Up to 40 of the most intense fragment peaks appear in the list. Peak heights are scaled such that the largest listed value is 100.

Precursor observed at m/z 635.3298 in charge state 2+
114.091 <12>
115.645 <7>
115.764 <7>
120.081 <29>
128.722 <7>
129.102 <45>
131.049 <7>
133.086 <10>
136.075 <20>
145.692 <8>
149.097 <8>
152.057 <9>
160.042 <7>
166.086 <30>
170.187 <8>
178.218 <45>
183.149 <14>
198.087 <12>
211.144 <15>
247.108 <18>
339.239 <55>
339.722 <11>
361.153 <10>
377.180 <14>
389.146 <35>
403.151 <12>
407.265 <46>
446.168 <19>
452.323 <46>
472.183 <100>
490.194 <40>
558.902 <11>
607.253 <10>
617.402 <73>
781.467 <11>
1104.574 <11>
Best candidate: [Gln->pyro-Glu]-QYNTYPIKLF (confidence 0.99)
PTMs: cyclisation to pyroglutamate on the N-terminus | Chemical formula: C63H88N12O16 | Matched intensity: 66% | Backbone bonds with an ion: 5 of 9 | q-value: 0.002 | Taxon: Homo sapiens | Precursor neutral mass: 1268.645 Da | Residues whose order the peaks leave open: Q1-N3, P6-I7, K8-L9
Peak assignments:
y1	166.086
y3	407.265
y5	617.402
b3	389.146
b4	490.194
b9	1104.574
b4-18	472.183
a2	247.108
a3	361.153
PI-28 internal	183.149
PI internal	211.144
PIK internal	339.239
PIKL internal	452.323
imm(F)	120.081
imm(Y)	136.075

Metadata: The material is from Homo sapiens. Sample details: extract: HLA-I bound peptides (immunoprecipitation). Was there a digestion step? No, the peptides were measured without protease treatment. The measurements used Orbitrap Fusion Lumos as the mass spectrometer and HCD for fragmentation.